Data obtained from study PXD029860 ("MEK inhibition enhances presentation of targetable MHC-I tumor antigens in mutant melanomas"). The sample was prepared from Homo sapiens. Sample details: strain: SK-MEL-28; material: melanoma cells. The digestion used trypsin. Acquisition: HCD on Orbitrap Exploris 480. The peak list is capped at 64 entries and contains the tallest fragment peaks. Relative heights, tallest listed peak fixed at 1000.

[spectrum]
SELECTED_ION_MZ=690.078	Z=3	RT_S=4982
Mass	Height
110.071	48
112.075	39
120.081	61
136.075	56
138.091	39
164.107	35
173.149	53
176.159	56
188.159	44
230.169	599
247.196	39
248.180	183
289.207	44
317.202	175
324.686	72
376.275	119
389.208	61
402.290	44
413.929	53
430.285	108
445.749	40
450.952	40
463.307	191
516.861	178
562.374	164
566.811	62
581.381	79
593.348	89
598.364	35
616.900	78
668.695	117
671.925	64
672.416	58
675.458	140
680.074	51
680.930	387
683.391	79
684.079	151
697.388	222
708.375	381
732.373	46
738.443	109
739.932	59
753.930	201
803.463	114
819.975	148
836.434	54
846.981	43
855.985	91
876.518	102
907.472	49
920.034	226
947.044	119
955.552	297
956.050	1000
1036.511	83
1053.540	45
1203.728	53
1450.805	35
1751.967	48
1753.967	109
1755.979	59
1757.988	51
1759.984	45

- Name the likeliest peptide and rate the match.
  (tmt)-SLYDQAEK(tmt)LVSK(tmt) 0.99

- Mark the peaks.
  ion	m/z
imm. Y	136.075
cleaved tag	230.169
a1	289.207
b1	317.202
y1	376.275
a2	402.290
b2	430.285
y2	463.307
y5 2+	516.861
y3	562.374
y6 2+	581.381
b3	593.348
y7 2+	616.900
y8-H2O 2+	671.925
y8-NH3 2+	672.416
y4	675.458
y8 2+	680.930
prec-H2O 3+	684.079
b8 2+	697.388
b4	708.375
y9 2+	738.443
b9 2+	753.930
b10 2+	803.463
y10 2+	819.975
b5	836.434
b11 2+	846.981
y11 2+	876.518
b6	907.472
b7	1036.511

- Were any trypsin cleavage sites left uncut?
  The number of missed sites is 1: after K8.

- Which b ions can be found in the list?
  b1, b2, b3, b4, b5, b6, b7, b8, b9, b10 and b11.